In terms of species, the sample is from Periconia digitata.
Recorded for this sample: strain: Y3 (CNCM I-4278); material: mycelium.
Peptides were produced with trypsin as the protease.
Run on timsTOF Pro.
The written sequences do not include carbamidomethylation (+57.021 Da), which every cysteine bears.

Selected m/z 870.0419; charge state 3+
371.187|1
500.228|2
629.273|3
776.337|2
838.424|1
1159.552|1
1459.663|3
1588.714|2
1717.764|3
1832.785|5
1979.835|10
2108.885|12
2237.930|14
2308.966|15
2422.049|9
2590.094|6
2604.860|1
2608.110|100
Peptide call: GELAEEFDEEGNEASYPAHMNIR 99%
Mods: none
Elemental formula: C110H162N30O42S
Precursor error: -5.6 ppm
Intensity explained: 96%
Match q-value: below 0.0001
Species: Periconia digitata
Assigned peaks: {"371.187": "b4", "500.228": "b5", "629.273": "b6", "776.337": "b7", "838.424": "y7", "1159.552": "y10", "1459.663": "y13", "1588.714": "y14", "1717.764": "y15", "1832.785": "y16", "1979.835": "y17", "2108.885": "y18", "2237.930": "y19", "2308.966": "y20", "2422.049": "y21", "2608.110": "precursor"}